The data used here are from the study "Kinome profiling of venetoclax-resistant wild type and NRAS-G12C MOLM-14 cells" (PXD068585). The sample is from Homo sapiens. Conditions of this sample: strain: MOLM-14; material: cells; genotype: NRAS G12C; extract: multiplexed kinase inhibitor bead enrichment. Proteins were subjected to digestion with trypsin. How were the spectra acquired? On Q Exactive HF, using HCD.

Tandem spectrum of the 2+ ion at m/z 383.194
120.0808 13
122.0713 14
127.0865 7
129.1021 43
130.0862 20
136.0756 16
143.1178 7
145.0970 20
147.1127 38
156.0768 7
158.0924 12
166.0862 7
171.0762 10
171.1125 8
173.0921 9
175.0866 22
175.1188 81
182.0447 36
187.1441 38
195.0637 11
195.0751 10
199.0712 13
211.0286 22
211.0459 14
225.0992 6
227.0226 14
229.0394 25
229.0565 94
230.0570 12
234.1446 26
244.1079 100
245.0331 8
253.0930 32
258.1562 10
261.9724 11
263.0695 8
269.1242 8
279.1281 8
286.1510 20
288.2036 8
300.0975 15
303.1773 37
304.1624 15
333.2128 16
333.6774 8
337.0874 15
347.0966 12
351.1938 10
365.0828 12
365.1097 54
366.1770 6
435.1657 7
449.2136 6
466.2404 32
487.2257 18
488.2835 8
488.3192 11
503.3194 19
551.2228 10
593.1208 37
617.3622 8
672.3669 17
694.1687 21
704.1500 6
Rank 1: DM[+15.9949]GIVSK
Match confidence: 0.90
Other contenders: none
PTMs: oxidation on M2; Molecular formula: C31H56N8O12S; Monoisotopic mass: 764.3738 Da; Bonds covered: 4 of 6; Organism: Homo sapiens; Order not shown by the fragments: D1-M2, G3-I4
Assigned peaks:
129.1021,y1-H2O
147.1127,y1
234.1446,y2
130.0862,y1-NH3
503.3194,y5
333.2128,y3
199.0712,b2-CH4SO
351.1938,precursor-CH4SO++
263.0695,b2